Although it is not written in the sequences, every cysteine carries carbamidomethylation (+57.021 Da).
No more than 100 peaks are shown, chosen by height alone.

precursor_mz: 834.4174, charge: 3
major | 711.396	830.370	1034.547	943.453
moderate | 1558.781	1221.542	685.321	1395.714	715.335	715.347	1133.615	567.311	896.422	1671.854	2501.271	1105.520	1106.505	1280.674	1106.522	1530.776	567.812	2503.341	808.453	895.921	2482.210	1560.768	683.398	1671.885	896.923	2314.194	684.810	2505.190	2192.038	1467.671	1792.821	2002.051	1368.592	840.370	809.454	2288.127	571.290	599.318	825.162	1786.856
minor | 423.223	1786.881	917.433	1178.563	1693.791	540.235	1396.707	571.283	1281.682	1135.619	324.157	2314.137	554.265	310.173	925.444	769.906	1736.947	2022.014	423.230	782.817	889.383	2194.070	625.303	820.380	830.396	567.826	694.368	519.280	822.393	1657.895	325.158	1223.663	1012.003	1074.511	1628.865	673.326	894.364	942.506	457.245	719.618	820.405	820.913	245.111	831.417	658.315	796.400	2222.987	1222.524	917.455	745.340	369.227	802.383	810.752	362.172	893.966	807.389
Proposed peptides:
  NVRPMLPPEVFDYLDGSNFYK (99%)
Elemental formula: C116H169N27O33S; Theoretical neutral mass: 2500.2097 Da; Share of listed intensity explained: 68%; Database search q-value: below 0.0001; Protein: Probable nicotinate-nucleotide adenylyltransferase (nadD, A0A3M7TBE6); Measured neutral mass: 2500.230 Da; Order not fixed by the main ion series: R3-L6, P8-E9, Y20-K21
Ion assignments: 310.173 y2, 324.157 int PPE, 362.172 int VFD, 423.223 int PPEV, 457.245 y3, 554.265 y4-NH3, 567.311 b10 2+, 567.812 b10 2+ M+1, 571.290 y4, 658.315 y5, 683.398 a6, 684.810 y11 2+, 685.321 int PPEVFD, 694.368 b6-NH3, 711.396 b6, 715.335 y6, 796.400 y20 3+, 808.453 b7, 809.454 b7 M+1, 830.370 y7, 895.921 y15 2+, 896.422 y15 2+ M+1, 896.923 y15 2+ M+2, 925.444 y8-H2O, 943.453 y8, 1034.547 b9, 1106.505 y9, 1133.615 b10, 1221.542 y10, 1280.674 b11, 1281.682 b11 M+1, 1368.592 y11, 1395.714 b12, 1396.707 b12 M+1, 1467.671 y12, 1530.776 a13, 1558.781 b13, 1671.854 b14, 1693.791 y14, 1786.881 b15, 2192.038 b19, 2288.127 y19

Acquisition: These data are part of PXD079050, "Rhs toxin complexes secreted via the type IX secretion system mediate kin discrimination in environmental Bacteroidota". Derived from Chryseobacterium nematophagum. Conditions of this sample: material: culture supernatant (secreted proteins); time: overnight culture; extract: TCA precipitation. Proteins were proteolysed with trypsin. The peptides were measured on timsTOF HT.